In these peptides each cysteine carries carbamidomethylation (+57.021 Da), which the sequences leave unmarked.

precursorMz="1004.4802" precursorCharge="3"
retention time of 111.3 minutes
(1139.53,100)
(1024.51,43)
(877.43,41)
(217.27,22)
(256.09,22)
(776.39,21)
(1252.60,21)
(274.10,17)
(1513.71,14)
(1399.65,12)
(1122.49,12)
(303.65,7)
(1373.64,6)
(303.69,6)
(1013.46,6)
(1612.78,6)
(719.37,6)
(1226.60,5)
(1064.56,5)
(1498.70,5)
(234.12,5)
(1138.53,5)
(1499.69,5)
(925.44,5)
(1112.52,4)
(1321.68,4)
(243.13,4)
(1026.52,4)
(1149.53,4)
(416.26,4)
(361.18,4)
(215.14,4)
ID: GSEIGDYIVEHQAVNFIN[Deamidated]FTGSTGIGER
Conf.: 0.90
Matched intensity: 78% | Cleavages seen: 11 of 27 | Protein match: NADP-dependent glyceraldehyde-3-phosphate dehydrogenase (gapN, Q59931) | Location: 210-237 | Protein's organism: Streptococcus mutans | Order not fixed by the main ion series: G1-E3, I4-A13, S22-I25, G26-R28
Marked peaks:
(1139.53,100) y(11)
(1024.51,43) y(10)
(877.43,41) y(9)
(217.27,22) n/a
(256.09,22) b(3)-18
(776.39,21) y(8)
(1252.60,21) y(12)
(274.10,17) b(3)
(1513.71,14) y(14)
(1399.65,12) b(13)
(1122.49,12) y(11)-17
(303.65,7) n/a
(1373.64,6) n/a
(303.69,6) n/a
(1013.46,6) n/a
(1612.78,6) b(15)
(719.37,6) y(7)
(1226.60,5) n/a
(1064.56,5) n/a
(1498.70,5) b(14)
(234.12,5) n/a
(1138.53,5) b(21)-17^2
(1499.69,5) n/a
(925.44,5) n/a
(1112.52,4) n/a
(1321.68,4) n/a
(243.13,4) internal-EI
(1026.52,4) n/a
(1149.53,4) n/a
(416.26,4) n/a
(361.18,4) y(3)
(215.14,4) internal-EI-28

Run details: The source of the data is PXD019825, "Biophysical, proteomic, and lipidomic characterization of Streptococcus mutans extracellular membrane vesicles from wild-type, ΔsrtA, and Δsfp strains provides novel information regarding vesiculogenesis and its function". The biological material was derived from Streptococcus mutans serotype C. The peptides come from proteins digested with trypsin. Instrument for these spectra: Q Exactive HF.